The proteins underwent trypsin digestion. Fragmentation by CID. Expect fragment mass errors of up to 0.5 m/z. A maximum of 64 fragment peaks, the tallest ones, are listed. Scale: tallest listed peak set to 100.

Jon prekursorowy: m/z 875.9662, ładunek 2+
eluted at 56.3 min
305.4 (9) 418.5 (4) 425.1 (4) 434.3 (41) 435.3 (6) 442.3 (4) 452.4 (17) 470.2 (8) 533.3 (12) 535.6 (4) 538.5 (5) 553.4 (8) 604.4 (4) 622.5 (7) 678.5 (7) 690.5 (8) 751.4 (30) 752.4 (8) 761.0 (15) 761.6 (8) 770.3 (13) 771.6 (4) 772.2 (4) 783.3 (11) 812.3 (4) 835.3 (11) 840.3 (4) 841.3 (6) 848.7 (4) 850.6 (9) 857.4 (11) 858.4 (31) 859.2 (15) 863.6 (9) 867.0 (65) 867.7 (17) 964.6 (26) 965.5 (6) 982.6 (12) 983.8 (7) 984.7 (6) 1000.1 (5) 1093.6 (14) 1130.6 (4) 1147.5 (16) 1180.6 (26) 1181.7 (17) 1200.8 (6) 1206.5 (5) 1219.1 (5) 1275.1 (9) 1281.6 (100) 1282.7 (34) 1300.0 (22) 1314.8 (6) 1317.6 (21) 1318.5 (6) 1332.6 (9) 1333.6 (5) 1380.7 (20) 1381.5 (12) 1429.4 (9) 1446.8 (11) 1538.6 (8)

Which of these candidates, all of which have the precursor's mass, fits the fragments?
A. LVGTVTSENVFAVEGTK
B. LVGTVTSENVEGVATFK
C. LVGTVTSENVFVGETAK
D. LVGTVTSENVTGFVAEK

It is A, LVGTVTSENVFAVEGTK.

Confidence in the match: firm
Peak identities: y12 1281.6, prec-H2O++ 867.0, y4 434.3, y12 M+1 1282.7, y7 751.4, y9 964.6, y11 1180.6, b13 1317.6, y13 1380.7, b5-H2O 452.4, y11 M+1 1181.7, b11 1147.5, y15-H2O++ 761.0, y10 1093.6, y5 533.3, b10-H2O 982.6, b14 1446.8, y8 850.6, y3 305.4, b5 470.2, b6-H2O 553.4, y7 M+1 752.4, b12-H2O 1200.8, y9 M+1 965.5, y4 M+1 435.3, b13 M+1 1318.5, y10-H2O++ 538.5, y6 604.4, b11-NH3 1130.6, a5 442.3